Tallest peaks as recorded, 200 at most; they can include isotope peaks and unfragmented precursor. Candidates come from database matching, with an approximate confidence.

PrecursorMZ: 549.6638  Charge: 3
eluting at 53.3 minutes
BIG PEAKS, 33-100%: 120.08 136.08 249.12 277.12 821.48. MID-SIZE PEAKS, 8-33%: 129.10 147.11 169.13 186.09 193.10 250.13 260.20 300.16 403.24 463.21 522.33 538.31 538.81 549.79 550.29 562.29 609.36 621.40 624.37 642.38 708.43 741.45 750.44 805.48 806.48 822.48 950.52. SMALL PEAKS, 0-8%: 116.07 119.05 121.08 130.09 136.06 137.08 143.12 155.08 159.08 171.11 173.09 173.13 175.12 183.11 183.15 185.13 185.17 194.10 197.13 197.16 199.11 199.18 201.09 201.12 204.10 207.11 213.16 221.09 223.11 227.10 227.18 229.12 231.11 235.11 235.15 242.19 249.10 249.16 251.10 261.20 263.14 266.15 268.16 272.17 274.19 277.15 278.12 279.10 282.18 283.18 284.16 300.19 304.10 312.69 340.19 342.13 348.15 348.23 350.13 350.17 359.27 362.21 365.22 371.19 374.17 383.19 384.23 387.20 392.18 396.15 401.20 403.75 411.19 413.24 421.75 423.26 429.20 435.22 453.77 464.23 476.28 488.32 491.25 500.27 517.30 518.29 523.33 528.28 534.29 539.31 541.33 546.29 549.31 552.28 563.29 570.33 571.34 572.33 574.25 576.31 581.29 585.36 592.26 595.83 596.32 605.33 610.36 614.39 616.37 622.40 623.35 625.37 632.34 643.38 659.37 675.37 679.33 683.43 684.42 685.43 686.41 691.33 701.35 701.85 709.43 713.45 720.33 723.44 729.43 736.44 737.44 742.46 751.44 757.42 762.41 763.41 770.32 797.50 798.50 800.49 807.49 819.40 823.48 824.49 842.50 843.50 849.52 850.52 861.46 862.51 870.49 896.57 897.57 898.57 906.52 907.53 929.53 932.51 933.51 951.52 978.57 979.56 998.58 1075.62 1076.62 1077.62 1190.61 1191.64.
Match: KILADTVTPVSVYLK (confidence 99%)
Modified residues: none; Formula: C77H131N17O22; Theoretical neutral mass: 1645.9655 Da; Explained intensity: 29%; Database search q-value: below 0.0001; Observed mass: 1645.970 Da; Residues whose order the peaks leave open: K1-I2, L3-D5
Peaks accounted for: 136.08 (immonium Y), 805.48 (y7), 129.10 (y1-H2O), 147.11 (y1), 642.38 (b6), 609.36 (y5), 260.20 (y2), 403.24 (y7(2+)), 522.33 (y4), 741.45 (b7), 624.37 (b6-H2O), 300.16 (int. LAD), 806.48 (y7 iso1), 169.13 (b3-H2O(2+)), 708.43 (y6), 423.26 (y3), 130.09 (y1-NH3), 906.52 (y8), 403.75 (y7(2+) iso1), 742.46 (b7 iso1), 137.08 (immonium Y iso1), 723.44 (b7-H2O), 523.33 (y4 iso1), 610.36 (y5 iso1), 541.33 (b5), 643.38 (b6 iso1), 713.45 (a7), 842.50 (b8), 242.19 (b2), 907.53 (y8 iso1), 413.24 (b8-NH3(2+)), 401.20 (int. LADT), 453.77 (y8(2+)), 350.17 (int. SVY), 546.29 (int. PVSVY), 266.15 (int. PVS-H2O), 659.37 (int. PVSVYL), 284.16 (int. PVS), 614.39 (a6), 709.43 (y6 iso1), 421.75 (b8(2+)), 625.37 (b6-H2O iso1), 312.69 (b6-H2O(2+)), 261.20 (y2 iso1), 807.49 (y7 iso2)
Likely interfering peptide: FEAEVYVLK, charge 2, m/z 549.30; its peaks: 277.12 (b2), 348.15 (b3), 359.27 (y3), 621.40 (y5), 750.44 (y6), 821.48 (y7), 950.52 (y8)

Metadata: The sample under study is from Maribacter sp. MAR_2009_72. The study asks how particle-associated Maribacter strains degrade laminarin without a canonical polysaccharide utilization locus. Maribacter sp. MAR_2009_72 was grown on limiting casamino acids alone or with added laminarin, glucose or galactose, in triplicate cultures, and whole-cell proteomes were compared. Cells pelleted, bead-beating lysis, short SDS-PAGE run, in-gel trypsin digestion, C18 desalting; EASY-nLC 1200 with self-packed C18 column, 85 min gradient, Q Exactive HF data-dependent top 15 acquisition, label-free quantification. Sample details: strain: MAR_2009_72 (DSM 29384); material: cells; medium: HaHa_100V with 0.3 g/L casamino acids; treatment: galactose; dose: 2 g/L; time: harvest at OD600 0.25. Digestion of the proteins employed trypsin. How were the spectra acquired? On Q Exactive HF, using HCD.